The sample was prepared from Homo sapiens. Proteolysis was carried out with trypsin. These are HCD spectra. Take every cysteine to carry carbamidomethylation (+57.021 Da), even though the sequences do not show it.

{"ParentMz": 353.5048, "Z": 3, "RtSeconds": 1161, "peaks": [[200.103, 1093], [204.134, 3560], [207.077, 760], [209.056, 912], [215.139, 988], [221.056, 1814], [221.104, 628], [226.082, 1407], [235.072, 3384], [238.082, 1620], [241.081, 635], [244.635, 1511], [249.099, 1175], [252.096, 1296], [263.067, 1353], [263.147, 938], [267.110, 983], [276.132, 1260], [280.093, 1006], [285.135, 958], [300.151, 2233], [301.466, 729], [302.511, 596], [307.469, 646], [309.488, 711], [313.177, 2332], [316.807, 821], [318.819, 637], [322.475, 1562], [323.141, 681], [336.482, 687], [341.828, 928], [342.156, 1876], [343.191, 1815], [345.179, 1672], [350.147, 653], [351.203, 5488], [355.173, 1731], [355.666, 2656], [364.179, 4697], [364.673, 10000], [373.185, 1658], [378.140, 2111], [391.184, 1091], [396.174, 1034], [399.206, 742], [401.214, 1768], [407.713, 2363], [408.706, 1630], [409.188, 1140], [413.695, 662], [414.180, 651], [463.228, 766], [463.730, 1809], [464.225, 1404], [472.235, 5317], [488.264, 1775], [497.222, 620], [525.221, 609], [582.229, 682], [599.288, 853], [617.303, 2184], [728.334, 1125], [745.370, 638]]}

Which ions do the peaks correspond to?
{"y2": 204.134, "y3": 351.203, "y4": 488.264, "y4++": 244.635, "y5": 617.303, "y6": 745.370, "y6++": 373.185, "y7++": 408.706, "y5-H2O": 599.288, "y5-H2O++": 300.151, "y6-NH3": 728.334, "y6-H2O++": 364.179, "y6-NH3++": 364.673, "y8-H2O++": 463.730, "y8-NH3++": 464.225, "b2-NH3": 226.082, "int. QA": 200.103, "int. EH-H2O": 249.099, "int. EH": 267.110, "int. HF": 285.135, "int. HFG": 342.156, "int. EHF": 414.180}

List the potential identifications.
- NQAQEHFGK (prob. 0.99)

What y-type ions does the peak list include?
y2, y3, y4, y5, y6 and y7.

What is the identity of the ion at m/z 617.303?
You are looking at y5 at m/z 617.303, which corresponds to the last 5 residues (EHFGK), charge 1+.